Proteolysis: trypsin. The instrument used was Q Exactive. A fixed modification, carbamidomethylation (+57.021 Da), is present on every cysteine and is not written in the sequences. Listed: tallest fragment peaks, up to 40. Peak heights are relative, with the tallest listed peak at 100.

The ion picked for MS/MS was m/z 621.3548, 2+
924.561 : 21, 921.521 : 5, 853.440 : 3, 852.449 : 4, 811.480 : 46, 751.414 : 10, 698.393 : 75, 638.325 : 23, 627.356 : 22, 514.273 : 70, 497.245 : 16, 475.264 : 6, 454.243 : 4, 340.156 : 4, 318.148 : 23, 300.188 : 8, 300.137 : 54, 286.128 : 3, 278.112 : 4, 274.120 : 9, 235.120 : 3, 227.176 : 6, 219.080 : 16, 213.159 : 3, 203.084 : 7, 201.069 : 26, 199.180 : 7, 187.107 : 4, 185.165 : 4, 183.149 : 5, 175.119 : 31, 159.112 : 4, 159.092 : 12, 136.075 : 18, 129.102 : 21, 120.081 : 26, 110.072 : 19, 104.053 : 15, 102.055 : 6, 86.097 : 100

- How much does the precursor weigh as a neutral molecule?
  1240.695 Da; that is (m/z − 1.00728) times 2.

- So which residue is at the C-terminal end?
  Arginine, symbol R.

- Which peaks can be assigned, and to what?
  86.097 immonium L/I; 104.053 immonium M; 159.112 internal SV-CO; 175.119 y1; 185.165 internal VL-CO; 187.107 internal SV; 199.180 internal LI-CO; 201.069 b2-H2O; 213.159 internal VL; 219.080 b2; 227.176 internal LI; 300.137 b3-H2O; 318.148 b3; 497.245 y6-NH3; 514.273 y6; 627.356 y7; 698.393 y8; 811.480 y9; 921.521 b10-H2O; 924.561 y10

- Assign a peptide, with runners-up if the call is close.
  MSVLIALPGGGAR, 99%

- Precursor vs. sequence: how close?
  m/z calculated: 621.3554. Resulting error: -0.9 ppm.

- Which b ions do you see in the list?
  b2 and b3.

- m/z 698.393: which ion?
  m/z 698.393 = y8; the last 8 residues (ALPGGGAR), charge 1+.